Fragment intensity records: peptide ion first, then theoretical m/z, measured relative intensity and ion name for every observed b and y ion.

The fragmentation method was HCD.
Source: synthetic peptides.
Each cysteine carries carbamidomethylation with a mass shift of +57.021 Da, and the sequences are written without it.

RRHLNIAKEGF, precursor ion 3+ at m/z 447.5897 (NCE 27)
166.086: 609 "y1"
223.108: 470 "y2"
225.638: 30 "b3++"
313.210: 30 "b2"
339.201: 50 "b5++"
352.150: 40 "y3"
395.743: 90 "b6++"
431.262: 370 "b7++"
480.245: 70 "y4"
495.309: 999 "b8++"
514.780: 60 "y9++"
559.831: 789 "b9++"
588.341: 500 "b10++"
664.366: 60 "y6"
778.409: 50 "y7"

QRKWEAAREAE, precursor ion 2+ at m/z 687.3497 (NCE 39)
148.060: 260 "y1"
219.098: 170 "y2"
285.167: 300 "b2"
413.262: 120 "b3"
504.241: 120 "y4"
513.783: 340 "b8++"
575.278: 220 "y5"
578.305: 310 "b9++"
599.341: 100 "b4"
613.823: 410 "b10++"
623.320: 569 "y10++"
646.315: 749 "y6"
728.384: 310 "b5"
775.358: 559 "y7"
799.421: 110 "b6"
870.458: 150 "b7"
961.437: 939 "y8"
1089.532: 999 "y9"

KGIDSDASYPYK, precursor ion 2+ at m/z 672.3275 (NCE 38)
147.113: 360 "y1"
186.124: 80 "b2"
299.208: 120 "b3"
310.176: 480 "y2"
344.169: 10 "b7++"
407.229: 999 "y3"
414.235: 110 "b4"
501.267: 50 "b5"
570.292: 150 "y4"
599.275: 20 "b11++"
616.294: 110 "b6"
657.324: 50 "y5"
687.331: 110 "b7"
728.361: 100 "y6"
774.363: 310 "b8"
843.388: 30 "y7"
930.420: 80 "y8"
937.426: 320 "b9"
1045.447: 90 "y9"
1158.531: 30 "y10"
1197.542: 20 "b11"
1215.553: 80 "y11"

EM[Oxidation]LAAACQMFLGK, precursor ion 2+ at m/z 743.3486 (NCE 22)
147.113: 130 "y1"
204.134: 410 "y2"
277.085: 280 "b2"
317.218: 300 "y3"
390.169: 240 "b3"
461.206: 220 "b4"
464.287: 260 "y4"
532.244: 160 "b5"
548.768: 50 "y10++"
595.327: 130 "y5"
603.281: 70 "b6"
605.310: 70 "y11++"
723.386: 60 "y6"
883.416: 619 "y7"
954.454: 929 "y8"
1025.491: 999 "y9"
1096.528: 490 "y10"
1209.612: 470 "y11"
1282.563: 70 "b11"

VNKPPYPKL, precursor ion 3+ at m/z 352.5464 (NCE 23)
132.102: 70 "y1"
179.128: 20 "y3++"
214.119: 40 "b2"
260.197: 60 "y2"
268.663: 20 "b5++"
309.186: 10 "y5++"
357.250: 400 "y3"
357.713: 200 "y6++"
421.760: 140 "y7++"
439.266: 50 "b4"
478.782: 519 "y8++"
520.313: 70 "y4"
536.319: 30 "b5"
617.366: 110 "y5"
714.419: 999 "y6"

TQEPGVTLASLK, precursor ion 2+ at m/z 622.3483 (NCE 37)
147.113: 70 "y1"
230.114: 999 "b2"
260.197: 40 "y2"
347.229: 130 "y3"
359.156: 180 "b3"
418.266: 190 "y4"
443.274: 110 "y9++"
531.350: 120 "y5"
632.398: 270 "y6"
731.466: 50 "y7"
788.488: 140 "y8"
885.540: 719 "y9"
1014.583: 120 "y10"

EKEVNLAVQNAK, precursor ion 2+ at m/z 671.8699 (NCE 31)
147.113: 242 "y1"
218.150: 91 "y2"
258.145: 182 "b2"
332.193: 242 "y3"
387.187: 469 "b3"
442.248: 76 "b8++"
460.251: 363 "y4"
486.256: 182 "b4"
559.320: 424 "y5"
607.349: 288 "y11++"
630.357: 772 "y6"
713.383: 45 "b6"
743.441: 424 "y7"
784.420: 76 "b7"
857.484: 999 "y8"
883.488: 61 "b8"
956.552: 575 "y9"
1085.595: 605 "y10"
1196.627: 45 "b11"

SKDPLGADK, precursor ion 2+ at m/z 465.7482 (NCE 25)
147.113: 120 "y1"
216.134: 440 "b2"
262.140: 50 "y2"
300.671: 10 "y6++"
331.161: 450 "b3"
333.177: 30 "y3"
390.198: 110 "y4"
422.232: 160 "y8++"
503.282: 40 "y5"
541.298: 30 "b5"
600.335: 999 "y6"
669.357: 20 "b7"
715.362: 949 "y7"
784.384: 60 "b8"

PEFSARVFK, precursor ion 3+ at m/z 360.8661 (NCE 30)
147.113: 350 "y1"
227.103: 280 "b2"
294.181: 140 "y2"
344.674: 290 "b6++"
354.214: 230 "y6++"
394.208: 60 "b7++"
427.748: 350 "y7++"
492.269: 110 "y8++"
620.388: 200 "y5"
688.341: 50 "b6"
707.420: 999 "y6"
854.488: 120 "y7"

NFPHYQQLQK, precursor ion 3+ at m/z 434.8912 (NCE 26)
147.113: 150 "y1"
262.119: 50 "b2"
275.171: 70 "y2"
388.255: 140 "y3"
404.222: 30 "y6++"
472.751: 420 "y7++"
516.314: 80 "y4"
521.277: 999 "y8++"
594.812: 60 "y9++"
644.373: 40 "y5"
807.436: 230 "y6"

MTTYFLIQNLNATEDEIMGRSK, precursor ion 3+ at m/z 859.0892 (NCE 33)
147.113: 273 "y1"
233.095: 347 "b2"
447.267: 494 "y4"
578.308: 631 "y5"
618.798: 200 "y11++"
644.275: 168 "b5"
675.820: 284 "y12++"
691.392: 389 "y6"
732.362: 231 "y13++"
789.383: 326 "y14++"
820.435: 589 "y7"
853.412: 505 "y15++"
909.954: 810 "y16++"
935.461: 431 "y8"
966.496: 473 "y17++"
1040.031: 473 "y18++"
1064.504: 547 "y9"
1121.562: 231 "y19++"
1165.552: 873 "y10"
1172.086: 179 "y20++"
1236.589: 778 "y11"
1350.632: 999 "y12"
1463.716: 526 "y13"
1577.759: 620 "y14"
1705.817: 442 "y15"

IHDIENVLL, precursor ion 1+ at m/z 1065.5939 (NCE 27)
251.150: 110 "b2"
366.177: 240 "b3"
479.261: 160 "b4"
608.304: 200 "b5"
722.347: 310 "b6"
821.415: 999 "b7"
934.499: 440 "b8"
952.510: 80 "y8"

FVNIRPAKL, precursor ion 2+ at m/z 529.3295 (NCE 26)
132.102: 50 "y1"
247.144: 300 "b2"
260.197: 60 "y2"
361.187: 120 "b3"
406.261: 150 "y7++"
428.287: 110 "y4"
455.795: 150 "y8++"
463.782: 130 "b8++"
584.388: 140 "y5"
630.372: 140 "b5"
697.472: 110 "y6"
798.462: 110 "b7"
811.515: 999 "y7"
910.583: 80 "y8"
926.557: 80 "b8"

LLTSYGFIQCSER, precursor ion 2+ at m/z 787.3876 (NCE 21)
175.119: 90 "y1"
227.175: 599 "b2"
304.162: 60 "y2"
328.223: 330 "b3"
391.194: 140 "y3"
415.255: 100 "b4"
551.224: 350 "y4"
578.318: 200 "b5"
580.264: 200 "y9++"
623.780: 120 "y10++"
635.340: 70 "b6"
674.304: 939 "y11++"
679.283: 629 "y5"
730.846: 120 "y12++"
782.408: 120 "b7"
792.367: 480 "y6"
895.492: 80 "b8"
939.435: 260 "y7"
996.457: 999 "y8"
1023.551: 50 "b9"
1159.520: 290 "y9"
1183.582: 20 "b10"
1246.552: 280 "y10"
1347.600: 350 "y11"
1399.656: 10 "b12"